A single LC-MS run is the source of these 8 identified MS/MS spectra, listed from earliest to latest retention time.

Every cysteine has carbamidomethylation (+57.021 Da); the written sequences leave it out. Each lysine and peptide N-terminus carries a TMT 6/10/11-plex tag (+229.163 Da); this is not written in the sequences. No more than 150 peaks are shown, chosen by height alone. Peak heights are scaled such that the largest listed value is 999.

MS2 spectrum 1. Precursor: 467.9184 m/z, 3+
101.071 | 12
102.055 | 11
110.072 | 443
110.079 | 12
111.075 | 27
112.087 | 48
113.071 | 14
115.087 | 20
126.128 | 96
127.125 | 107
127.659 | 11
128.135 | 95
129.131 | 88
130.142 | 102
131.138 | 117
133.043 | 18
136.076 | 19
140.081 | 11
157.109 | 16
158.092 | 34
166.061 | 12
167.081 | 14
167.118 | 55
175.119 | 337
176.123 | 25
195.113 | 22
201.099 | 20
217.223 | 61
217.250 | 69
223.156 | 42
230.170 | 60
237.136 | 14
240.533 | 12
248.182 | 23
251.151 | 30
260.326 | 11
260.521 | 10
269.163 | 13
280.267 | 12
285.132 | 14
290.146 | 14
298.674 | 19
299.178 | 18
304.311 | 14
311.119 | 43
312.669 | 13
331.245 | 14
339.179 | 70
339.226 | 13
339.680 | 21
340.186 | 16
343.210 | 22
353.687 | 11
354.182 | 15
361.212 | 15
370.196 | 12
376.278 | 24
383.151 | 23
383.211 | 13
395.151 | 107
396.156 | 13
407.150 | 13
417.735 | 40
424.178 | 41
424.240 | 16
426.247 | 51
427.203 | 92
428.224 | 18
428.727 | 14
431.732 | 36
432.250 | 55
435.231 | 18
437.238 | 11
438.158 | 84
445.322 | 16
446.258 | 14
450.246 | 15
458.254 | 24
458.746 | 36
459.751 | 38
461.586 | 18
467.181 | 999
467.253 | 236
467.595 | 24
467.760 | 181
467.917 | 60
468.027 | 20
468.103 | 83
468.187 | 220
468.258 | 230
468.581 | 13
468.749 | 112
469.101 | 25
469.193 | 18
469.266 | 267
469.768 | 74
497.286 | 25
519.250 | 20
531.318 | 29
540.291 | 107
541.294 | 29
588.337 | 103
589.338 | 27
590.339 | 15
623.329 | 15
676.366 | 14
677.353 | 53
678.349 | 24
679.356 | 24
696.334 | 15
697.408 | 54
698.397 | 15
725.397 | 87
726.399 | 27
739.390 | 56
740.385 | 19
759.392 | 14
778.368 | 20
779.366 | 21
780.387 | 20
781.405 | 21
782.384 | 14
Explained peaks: 110.072 is imm(H), 175.119 is y1, 131.138 is tag reporter, 127.125 is tag reporter, 540.291 is y4, 588.337 is b4, 130.142 is tag reporter, 126.128 is tag reporter, 128.135 is tag reporter, 427.203 is y3, 129.131 is tag reporter, 725.397 is b5, 339.179 is y5²⁺, 230.170 is intact tag, 467.917 is prec³⁺, 432.250 is b2, 697.408 is a5, 677.353 is y5, 112.087 is imm(R-NH3), 223.156 is internal-HI-CO, 431.732 is b6²⁺, 158.092 is y1-NH3, 251.151 is internal-HI, 541.294 is y4+i, 531.318 is b3, 726.399 is b5+i, 111.075 is imm(H)+i, 589.338 is b4+i, 176.123 is y1+i, 339.680 is y5²⁺+i, 157.109 is y1-H2O, 590.339 is b4+2i, 361.212 is b1, 290.146 is y2
Top candidate: MAVGHHIHDR, almost certain, 99%

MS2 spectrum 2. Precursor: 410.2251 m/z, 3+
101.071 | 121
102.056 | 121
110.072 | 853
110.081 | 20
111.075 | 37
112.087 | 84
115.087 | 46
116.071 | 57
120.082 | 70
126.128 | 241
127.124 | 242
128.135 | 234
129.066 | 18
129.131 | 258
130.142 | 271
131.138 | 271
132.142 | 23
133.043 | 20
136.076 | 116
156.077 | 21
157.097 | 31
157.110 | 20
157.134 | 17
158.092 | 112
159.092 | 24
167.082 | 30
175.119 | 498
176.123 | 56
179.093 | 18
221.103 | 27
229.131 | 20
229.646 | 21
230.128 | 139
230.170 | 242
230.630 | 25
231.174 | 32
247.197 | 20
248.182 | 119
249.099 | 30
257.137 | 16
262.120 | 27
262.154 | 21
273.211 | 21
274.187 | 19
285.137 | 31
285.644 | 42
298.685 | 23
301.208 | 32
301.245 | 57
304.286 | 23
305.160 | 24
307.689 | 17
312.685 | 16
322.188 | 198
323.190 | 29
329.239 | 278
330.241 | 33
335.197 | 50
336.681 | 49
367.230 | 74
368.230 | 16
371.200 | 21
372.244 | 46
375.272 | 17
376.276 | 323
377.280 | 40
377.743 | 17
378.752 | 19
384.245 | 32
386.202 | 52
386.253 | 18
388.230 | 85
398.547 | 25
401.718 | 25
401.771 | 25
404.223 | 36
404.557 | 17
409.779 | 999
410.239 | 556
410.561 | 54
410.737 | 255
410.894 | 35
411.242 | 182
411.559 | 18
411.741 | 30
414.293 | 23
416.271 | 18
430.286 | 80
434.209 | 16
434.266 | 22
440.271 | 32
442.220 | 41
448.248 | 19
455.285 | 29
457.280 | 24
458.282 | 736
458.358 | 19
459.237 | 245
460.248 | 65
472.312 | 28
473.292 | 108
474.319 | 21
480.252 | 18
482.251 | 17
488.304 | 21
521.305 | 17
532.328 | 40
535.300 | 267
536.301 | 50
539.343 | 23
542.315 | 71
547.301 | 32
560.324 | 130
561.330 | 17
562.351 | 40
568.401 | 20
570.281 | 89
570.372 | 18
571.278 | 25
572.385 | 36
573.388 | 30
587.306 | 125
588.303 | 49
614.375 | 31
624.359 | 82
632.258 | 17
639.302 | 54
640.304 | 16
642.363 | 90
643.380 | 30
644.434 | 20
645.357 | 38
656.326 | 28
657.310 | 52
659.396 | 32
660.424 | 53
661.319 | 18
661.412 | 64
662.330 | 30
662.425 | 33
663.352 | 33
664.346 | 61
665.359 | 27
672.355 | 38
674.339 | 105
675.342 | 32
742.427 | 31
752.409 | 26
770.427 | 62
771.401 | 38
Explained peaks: 110.072 is imm(H), 458.282 is b2, 175.119 is y1, 329.239 is b1, 131.138 is tag reporter, 130.142 is tag reporter, 129.131 is tag reporter, 127.124 is tag reporter, 230.170 is intact tag, 126.128 is tag reporter, 128.135 is tag reporter, 322.188 is y2, 230.128 is y3²⁺, 587.306 is y4, 102.056 is imm(E), 101.071 is imm(Q), 158.092 is y1-NH3, 674.339 is y5, 642.363 is b4, 570.281 is y4-NH3, 112.087 is imm(R-NH3), 624.359 is b4-H2O, 430.286 is a2, 120.082 is imm(F), 770.427 is b5, 301.245 is a1, 176.123 is y1+i, 657.310 is y5-NH3, 386.202 is y6²⁺, 285.644 is y4-NH3²⁺, 442.220 is y3-NH3, 111.075 is imm(H)+i, 404.223 is prec-H2O³⁺, 330.241 is b1+i, 231.174 is intact tag+i, 675.342 is y5+i, 440.271 is b2-H2O, 285.137 is internal-HF, 742.427 is a5, 614.375 is a4, 323.190 is y2+i, 656.326 is y5-H2O, 752.409 is b5-H2O, 230.630 is y3²⁺+i, 305.160 is y2-NH3, 132.142 is tag reporter+i, 157.110 is y1-H2O, 404.557 is prec-H2O³⁺+i
Top candidate: VEPSQHFR, almost certain, 99%

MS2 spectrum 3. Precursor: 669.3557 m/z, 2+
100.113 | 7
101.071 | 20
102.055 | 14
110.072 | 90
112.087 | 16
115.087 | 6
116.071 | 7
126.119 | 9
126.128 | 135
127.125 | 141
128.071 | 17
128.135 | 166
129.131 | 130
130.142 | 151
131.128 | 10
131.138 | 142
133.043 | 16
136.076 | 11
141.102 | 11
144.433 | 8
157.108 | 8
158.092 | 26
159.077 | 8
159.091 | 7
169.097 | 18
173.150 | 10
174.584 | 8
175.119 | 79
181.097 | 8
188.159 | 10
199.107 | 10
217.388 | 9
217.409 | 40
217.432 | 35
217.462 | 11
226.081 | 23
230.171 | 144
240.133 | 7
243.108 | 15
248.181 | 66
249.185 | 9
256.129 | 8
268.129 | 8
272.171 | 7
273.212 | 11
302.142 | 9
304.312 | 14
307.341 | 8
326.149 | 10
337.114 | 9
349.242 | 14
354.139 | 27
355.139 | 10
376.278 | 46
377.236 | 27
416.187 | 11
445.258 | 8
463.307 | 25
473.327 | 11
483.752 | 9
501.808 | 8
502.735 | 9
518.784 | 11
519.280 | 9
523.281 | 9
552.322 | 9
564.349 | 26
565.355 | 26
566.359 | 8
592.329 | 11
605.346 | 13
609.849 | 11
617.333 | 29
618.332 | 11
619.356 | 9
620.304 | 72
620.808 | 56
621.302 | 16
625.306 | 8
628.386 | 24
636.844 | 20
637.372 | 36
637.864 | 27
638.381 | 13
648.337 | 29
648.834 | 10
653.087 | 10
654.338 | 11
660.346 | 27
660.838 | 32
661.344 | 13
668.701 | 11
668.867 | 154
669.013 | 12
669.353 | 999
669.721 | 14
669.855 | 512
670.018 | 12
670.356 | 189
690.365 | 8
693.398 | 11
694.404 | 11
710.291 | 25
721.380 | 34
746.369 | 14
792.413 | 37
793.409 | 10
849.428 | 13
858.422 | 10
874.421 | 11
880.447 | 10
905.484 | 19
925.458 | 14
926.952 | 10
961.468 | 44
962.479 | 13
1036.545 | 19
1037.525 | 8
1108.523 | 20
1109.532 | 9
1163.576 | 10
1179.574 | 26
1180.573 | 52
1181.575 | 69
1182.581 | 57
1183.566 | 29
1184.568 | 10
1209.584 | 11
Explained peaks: 669.353 is prec²⁺, 669.855 is prec²⁺+i, 670.356 is prec²⁺+2i, 128.135 is tag reporter, 130.142 is tag reporter, 230.171 is intact tag, 131.138 is tag reporter, 127.125 is tag reporter, 126.128 is tag reporter, 129.131 is tag reporter, 175.119 is y1, 961.468 is y9, 792.413 is b5, 721.380 is b4, 660.838 is prec-NH3²⁺, 617.333 is y6, 660.346 is prec-H2O²⁺, 377.236 is b1, 158.092 is y1-NH3, 101.071 is imm(Q), 905.484 is b6, 112.087 is imm(R-NH3), 349.242 is a1, 746.369 is y7, 102.055 is imm(E), 661.344 is prec-NH3²⁺+i, 962.479 is y9+i, 874.421 is y8, 618.332 is y6+i, 592.329 is b3, 416.187 is y4-NH3, 1163.576 is b9, 793.409 is b5+i, 302.142 is y3-NH3, 126.119 is tag reporter, 157.108 is y1-H2O
Top candidate: FSQEAINSGR, almost certain, 99%

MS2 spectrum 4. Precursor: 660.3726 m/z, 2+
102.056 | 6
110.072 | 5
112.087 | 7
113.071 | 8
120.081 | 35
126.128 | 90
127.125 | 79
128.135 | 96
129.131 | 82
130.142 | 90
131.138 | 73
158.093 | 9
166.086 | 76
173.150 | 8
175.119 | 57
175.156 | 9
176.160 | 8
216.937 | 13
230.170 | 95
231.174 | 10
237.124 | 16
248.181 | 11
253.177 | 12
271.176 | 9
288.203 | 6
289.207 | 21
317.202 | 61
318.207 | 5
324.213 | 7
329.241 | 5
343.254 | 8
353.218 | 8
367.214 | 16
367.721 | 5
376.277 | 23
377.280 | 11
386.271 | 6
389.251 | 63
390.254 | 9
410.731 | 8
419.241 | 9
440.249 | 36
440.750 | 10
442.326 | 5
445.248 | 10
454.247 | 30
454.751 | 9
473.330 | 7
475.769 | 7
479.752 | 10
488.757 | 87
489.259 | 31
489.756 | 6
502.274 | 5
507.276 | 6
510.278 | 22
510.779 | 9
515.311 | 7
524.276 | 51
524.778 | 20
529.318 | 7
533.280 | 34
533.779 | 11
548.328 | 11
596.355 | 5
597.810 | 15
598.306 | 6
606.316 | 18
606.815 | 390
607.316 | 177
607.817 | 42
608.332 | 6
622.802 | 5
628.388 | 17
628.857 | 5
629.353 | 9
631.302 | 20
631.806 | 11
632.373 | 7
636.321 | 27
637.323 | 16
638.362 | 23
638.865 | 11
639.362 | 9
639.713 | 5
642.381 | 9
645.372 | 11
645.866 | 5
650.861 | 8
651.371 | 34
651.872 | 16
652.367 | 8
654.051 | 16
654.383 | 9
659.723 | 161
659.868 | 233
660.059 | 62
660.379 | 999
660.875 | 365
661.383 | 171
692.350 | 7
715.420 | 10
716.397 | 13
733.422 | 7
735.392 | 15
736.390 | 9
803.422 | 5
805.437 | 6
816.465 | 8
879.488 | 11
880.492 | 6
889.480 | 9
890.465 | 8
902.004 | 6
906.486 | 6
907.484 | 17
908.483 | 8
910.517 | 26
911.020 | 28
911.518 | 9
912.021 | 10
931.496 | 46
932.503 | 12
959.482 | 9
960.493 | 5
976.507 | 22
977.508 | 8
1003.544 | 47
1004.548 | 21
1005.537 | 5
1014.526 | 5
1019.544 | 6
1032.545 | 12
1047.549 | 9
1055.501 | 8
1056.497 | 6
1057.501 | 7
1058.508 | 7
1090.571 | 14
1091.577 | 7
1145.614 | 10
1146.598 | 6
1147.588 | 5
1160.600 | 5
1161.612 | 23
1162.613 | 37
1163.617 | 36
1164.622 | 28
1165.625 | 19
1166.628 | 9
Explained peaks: 128.135 is tag reporter, 230.170 is intact tag, 126.128 is tag reporter, 130.142 is tag reporter, 129.131 is tag reporter, 127.125 is tag reporter, 131.138 is tag reporter, 389.251 is y3, 317.202 is b1, 175.119 is y1, 1003.544 is y9, 931.496 is b7, 651.371 is prec-H2O²⁺, 1004.548 is a8, 289.207 is a1, 628.388 is b4, 651.872 is prec-H2O²⁺+i, 932.503 is b7+i, 1032.545 is b8, 231.174 is intact tag+i, 1145.614 is b9, 715.420 is b5, 390.254 is y3+i, 158.093 is y1-NH3, 271.176 is y2-NH3, 816.465 is b6, 112.087 is imm(R-NH3), 692.350 is y6, 288.203 is y2, 906.486 is y8, 805.437 is y7, 1014.526 is b8-H2O, 318.207 is b1+i, 502.274 is y9²⁺
Top candidate: SPTLSTDTLR, almost certain, 99%

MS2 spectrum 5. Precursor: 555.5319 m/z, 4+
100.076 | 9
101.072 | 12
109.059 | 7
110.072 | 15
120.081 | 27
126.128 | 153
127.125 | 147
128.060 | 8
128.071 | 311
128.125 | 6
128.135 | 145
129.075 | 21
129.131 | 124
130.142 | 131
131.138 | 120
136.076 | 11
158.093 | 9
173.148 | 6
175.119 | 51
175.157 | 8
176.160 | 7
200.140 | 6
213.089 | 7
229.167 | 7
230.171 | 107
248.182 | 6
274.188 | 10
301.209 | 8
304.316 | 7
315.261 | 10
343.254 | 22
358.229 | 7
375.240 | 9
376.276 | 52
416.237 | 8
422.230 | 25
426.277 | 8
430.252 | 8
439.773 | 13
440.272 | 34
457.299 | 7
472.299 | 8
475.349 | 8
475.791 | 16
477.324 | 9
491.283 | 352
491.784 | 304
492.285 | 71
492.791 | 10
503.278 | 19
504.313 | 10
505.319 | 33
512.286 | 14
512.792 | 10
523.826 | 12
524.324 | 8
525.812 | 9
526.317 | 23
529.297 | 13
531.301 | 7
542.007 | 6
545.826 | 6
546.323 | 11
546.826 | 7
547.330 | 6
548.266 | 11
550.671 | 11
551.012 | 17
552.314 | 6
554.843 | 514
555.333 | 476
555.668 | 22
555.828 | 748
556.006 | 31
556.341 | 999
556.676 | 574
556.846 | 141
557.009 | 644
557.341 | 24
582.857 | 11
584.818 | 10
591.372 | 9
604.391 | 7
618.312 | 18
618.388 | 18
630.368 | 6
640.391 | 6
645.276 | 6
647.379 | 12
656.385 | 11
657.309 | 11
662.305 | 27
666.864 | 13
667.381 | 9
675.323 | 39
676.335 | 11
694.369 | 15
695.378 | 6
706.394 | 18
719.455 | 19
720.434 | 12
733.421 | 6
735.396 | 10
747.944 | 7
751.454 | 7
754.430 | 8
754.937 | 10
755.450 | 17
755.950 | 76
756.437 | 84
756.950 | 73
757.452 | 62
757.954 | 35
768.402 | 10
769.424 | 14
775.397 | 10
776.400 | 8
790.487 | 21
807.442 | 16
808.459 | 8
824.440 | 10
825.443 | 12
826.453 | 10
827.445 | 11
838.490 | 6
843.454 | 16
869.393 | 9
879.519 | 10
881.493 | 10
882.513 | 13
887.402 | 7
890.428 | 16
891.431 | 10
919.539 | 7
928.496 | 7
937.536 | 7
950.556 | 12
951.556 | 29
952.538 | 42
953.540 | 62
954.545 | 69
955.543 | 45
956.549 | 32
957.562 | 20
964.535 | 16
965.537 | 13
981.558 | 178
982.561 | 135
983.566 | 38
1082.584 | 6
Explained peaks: 126.128 is tag reporter, 127.125 is tag reporter, 128.135 is tag reporter, 130.142 is tag reporter, 129.131 is tag reporter, 131.138 is tag reporter, 230.171 is intact tag, 376.276 is y1, 675.323 is b5, 120.081 is imm(F), 422.230 is y5²⁺, 706.394 is y4, 843.454 is y5, 110.072 is imm(H), 529.297 is y7²⁺, 666.864 is y9²⁺, 825.443 is y5-H2O, 101.072 is imm(Q), 657.309 is b5-H2O, 584.818 is y8-NH3²⁺, 826.453 is y5-H2O+i, 477.324 is y2, 869.393 is b7-H2O, 591.372 is y3, 301.209 is b1, 416.237 is b2, 887.402 is b7, 128.125 is tag reporter
Top candidate: ADSDGPDFQTIHDNTK, highly likely, 90%

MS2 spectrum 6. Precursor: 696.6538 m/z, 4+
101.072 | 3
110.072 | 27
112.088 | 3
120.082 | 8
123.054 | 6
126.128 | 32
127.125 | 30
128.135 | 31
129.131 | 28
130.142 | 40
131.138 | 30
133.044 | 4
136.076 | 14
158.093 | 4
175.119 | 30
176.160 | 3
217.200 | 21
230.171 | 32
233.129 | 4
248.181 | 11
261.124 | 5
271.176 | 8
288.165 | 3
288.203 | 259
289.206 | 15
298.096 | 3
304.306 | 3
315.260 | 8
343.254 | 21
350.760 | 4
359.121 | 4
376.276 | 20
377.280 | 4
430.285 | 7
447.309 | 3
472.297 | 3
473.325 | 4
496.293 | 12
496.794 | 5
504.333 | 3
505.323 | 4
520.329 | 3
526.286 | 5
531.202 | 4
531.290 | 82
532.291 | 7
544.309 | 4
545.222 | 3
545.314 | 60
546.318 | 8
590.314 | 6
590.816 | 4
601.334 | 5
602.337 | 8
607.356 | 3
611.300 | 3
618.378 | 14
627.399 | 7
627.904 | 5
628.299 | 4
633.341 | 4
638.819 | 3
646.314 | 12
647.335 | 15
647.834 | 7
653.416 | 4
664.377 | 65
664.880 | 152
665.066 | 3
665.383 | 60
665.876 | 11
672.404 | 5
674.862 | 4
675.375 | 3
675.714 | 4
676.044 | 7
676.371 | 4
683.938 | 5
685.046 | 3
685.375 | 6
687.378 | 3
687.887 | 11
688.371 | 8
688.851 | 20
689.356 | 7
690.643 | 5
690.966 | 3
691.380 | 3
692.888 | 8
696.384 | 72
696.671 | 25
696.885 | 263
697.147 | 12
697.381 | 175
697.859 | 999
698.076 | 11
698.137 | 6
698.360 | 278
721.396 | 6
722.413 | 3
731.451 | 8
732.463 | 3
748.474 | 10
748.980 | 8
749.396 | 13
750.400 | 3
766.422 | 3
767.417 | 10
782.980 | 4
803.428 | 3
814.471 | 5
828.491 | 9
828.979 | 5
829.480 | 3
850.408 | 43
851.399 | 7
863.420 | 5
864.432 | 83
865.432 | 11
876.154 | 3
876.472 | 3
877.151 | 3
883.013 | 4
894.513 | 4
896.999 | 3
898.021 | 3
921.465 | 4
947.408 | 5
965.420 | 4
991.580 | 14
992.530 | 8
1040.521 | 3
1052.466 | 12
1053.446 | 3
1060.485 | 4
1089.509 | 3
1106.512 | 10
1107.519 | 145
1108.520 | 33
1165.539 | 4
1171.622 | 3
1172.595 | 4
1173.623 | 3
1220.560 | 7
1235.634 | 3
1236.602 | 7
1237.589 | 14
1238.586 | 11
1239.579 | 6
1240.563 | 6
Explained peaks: 130.142 is tag reporter, 230.171 is intact tag, 126.128 is tag reporter, 128.135 is tag reporter, 127.125 is tag reporter, 131.138 is tag reporter, 129.131 is tag reporter, 110.072 is imm(H), 343.254 is b1, 376.276 is y1, 991.580 is y6, 136.076 is imm(Y), 618.378 is y3, 496.293 is y6²⁺, 748.474 is b9²⁺, 828.491 is b10²⁺, 748.980 is b9²⁺+i, 731.451 is y4, 315.260 is a1, 627.399 is b7²⁺, 685.375 is b13³⁺+i, 496.794 is y6²⁺+i, 683.938 is b8²⁺, 627.904 is b7²⁺+i, 894.513 is y5, 377.280 is y1+i, 133.044 is imm(C(cam)), 350.760 is b2²⁺, 504.333 is y2, 803.428 is b16³⁺, 896.999 is b11²⁺, 447.309 is b4-NH3²⁺, 101.072 is imm(Q), 685.046 is b13³⁺
Top candidate: IKPITNQIECHPYLNQK, highly likely, 90%

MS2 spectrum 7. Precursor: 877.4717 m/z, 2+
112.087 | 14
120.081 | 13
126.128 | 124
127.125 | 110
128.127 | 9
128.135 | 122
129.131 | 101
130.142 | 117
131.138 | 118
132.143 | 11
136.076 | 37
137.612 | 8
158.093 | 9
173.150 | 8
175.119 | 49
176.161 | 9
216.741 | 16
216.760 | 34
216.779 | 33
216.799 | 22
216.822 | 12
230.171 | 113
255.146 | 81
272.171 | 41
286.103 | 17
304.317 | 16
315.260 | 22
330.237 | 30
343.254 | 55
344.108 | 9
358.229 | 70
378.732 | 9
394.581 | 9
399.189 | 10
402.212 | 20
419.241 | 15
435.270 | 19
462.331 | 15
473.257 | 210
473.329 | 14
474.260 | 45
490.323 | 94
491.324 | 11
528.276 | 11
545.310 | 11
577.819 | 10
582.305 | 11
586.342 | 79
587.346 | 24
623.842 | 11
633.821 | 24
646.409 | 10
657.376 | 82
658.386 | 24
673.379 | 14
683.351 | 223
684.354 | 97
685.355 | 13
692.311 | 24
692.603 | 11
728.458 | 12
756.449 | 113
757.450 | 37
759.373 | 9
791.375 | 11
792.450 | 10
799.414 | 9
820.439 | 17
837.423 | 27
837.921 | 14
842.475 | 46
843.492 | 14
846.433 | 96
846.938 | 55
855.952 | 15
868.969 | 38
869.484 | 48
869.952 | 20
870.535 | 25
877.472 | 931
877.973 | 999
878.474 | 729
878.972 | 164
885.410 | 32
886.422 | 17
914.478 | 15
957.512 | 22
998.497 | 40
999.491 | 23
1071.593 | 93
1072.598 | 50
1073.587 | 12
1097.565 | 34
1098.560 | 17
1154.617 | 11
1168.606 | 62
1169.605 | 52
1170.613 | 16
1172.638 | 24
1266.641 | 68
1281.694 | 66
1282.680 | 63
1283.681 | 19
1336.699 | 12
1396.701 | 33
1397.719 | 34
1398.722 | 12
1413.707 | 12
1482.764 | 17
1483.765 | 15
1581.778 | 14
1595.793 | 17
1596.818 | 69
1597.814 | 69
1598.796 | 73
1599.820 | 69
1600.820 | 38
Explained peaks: 877.973 is prec²⁺+i, 877.472 is prec²⁺, 878.474 is prec²⁺+2i, 683.351 is y5, 473.257 is b2, 878.972 is prec²⁺+3i, 126.128 is tag reporter, 128.135 is tag reporter, 131.138 is tag reporter, 130.142 is tag reporter, 230.171 is intact tag, 756.449 is b5, 127.125 is tag reporter, 129.131 is tag reporter, 684.354 is y5+i, 1071.593 is b8, 657.376 is b4, 255.146 is y2-NH3, 586.342 is b3, 358.229 is b1, 1281.694 is y11, 1168.606 is y10, 1169.605 is y10+i, 1072.598 is b8+i, 175.119 is y1, 474.260 is b2+i, 272.171 is y2, 998.497 is y8, 868.969 is prec-NH3²⁺, 136.076 is imm(Y), 757.450 is b5+i, 1097.565 is y9, 1396.701 is y12, 885.410 is y7, 330.237 is a1, 1172.638 is b9, 587.346 is b3+i, 402.212 is y3-NH3, 1098.560 is y9+i, 1482.764 is b11, 1170.613 is y10+2i, 419.241 is y3, 1483.765 is b11+i, 112.087 is imm(R-NH3), 685.355 is y5+2i, 120.081 is imm(F), 1154.617 is b9-H2O, 582.305 is y4, 132.143 is tag reporter+i, 128.127 is tag reporter, 158.093 is y1-NH3
Top candidate: QDIAVISDTYFPR, almost certain, 99%

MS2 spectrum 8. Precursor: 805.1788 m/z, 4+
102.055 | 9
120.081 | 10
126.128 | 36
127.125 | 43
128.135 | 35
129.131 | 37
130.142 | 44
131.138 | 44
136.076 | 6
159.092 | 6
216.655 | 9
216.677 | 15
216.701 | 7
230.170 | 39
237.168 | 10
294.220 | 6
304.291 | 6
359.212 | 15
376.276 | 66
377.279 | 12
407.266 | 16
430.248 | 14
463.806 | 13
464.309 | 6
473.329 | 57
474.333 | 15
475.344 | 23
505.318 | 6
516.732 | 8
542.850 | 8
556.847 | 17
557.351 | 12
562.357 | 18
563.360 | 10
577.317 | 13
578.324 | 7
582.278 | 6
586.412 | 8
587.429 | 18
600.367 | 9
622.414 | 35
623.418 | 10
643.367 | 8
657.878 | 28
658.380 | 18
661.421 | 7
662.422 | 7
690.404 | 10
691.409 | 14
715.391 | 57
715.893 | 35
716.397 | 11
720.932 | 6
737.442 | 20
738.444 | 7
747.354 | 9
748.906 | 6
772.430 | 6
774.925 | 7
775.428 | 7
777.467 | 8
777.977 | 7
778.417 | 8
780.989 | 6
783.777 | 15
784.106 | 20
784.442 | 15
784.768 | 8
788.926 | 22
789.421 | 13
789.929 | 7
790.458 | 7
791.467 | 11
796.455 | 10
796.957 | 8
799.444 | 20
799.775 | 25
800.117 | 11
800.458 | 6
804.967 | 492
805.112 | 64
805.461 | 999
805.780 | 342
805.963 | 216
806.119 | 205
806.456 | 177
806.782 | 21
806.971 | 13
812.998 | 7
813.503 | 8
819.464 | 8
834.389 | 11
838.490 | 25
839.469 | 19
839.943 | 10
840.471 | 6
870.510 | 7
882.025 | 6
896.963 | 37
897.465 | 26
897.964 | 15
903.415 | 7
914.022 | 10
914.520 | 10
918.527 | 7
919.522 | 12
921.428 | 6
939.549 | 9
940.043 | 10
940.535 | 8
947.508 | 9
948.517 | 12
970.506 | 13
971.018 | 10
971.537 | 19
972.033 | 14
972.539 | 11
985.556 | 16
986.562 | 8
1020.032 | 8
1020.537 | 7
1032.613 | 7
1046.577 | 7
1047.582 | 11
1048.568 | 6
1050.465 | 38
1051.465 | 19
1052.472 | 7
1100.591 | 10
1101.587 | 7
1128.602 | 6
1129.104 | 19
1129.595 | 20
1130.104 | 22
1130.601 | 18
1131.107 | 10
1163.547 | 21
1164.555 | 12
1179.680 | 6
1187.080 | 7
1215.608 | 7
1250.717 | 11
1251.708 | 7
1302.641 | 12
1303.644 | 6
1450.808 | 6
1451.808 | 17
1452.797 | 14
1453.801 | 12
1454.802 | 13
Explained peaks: 376.276 is y1, 473.329 is y2, 130.142 is tag reporter, 131.138 is tag reporter, 127.125 is tag reporter, 230.170 is intact tag, 1050.465 is b7, 129.131 is tag reporter, 126.128 is tag reporter, 128.135 is tag reporter, 1163.547 is b8, 971.537 is y15²⁺, 1051.465 is b7+i, 474.333 is y2+i, 972.033 is y15²⁺+i, 1164.555 is b8+i, 377.279 is y1+i, 972.539 is y15²⁺+2i, 834.389 is b5, 237.168 is y2²⁺, 914.022 is y14²⁺, 914.520 is y14²⁺+i, 747.354 is b4, 102.055 is imm(E), 586.412 is y3, 813.503 is y12²⁺+i, 777.467 is y11²⁺, 903.415 is b6-H2O, 870.510 is y13²⁺, 812.998 is y12²⁺, 1052.472 is b7+2i, 882.025 is y14-CH4SO²⁺, 921.428 is b6, 720.932 is y10²⁺, 780.989 is y12-CH4SO²⁺
Top candidate: ICEDSSELLDSDALNRPLNIM(+15.99)IPK, almost certain, 99%

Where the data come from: The sample under study is from Rattus norvegicus. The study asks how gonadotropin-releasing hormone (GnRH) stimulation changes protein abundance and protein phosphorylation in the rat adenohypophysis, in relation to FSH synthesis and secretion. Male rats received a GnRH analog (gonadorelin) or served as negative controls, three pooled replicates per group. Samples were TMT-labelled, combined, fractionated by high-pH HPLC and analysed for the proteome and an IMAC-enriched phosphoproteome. Proteins were proteolysed with trypsin. The fragmentation method was HCD, and the measurements were made on Q Exactive HF.